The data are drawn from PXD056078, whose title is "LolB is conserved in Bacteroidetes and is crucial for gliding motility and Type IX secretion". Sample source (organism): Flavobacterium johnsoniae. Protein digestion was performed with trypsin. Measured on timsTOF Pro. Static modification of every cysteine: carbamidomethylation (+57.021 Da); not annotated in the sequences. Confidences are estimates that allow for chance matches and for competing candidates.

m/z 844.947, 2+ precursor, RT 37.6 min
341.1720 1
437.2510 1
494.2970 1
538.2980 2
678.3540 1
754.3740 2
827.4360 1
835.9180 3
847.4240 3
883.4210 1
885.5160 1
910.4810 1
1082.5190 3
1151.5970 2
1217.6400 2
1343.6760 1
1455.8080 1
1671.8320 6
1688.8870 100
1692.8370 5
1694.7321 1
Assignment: HVSLTSEEQALFLSK (very likely, 90%)
PTMs: none
Elemental formula: C75H121N19O25
Calculated mass: 1687.8781 Da
Matched intensity: 80%
Backbone bonds with an ion: 6 of 14
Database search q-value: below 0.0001
Species: Flavobacterium johnsoniae
Order not fixed by the main ion series: H1-L4, S6-E7, Q9-A10, F12-K15
Assignments:
| m/z | ion |
|---|---|
| 437.2510 | b4+ |
| 494.2970 | y4+ |
| 538.2980 | b5+ |
| 754.3740 | b7+ |
| 883.4210 | b8+ |
| 1082.5190 | b10+ |
| 1151.5970 | y10+ |
| 1688.8870 | prec+ |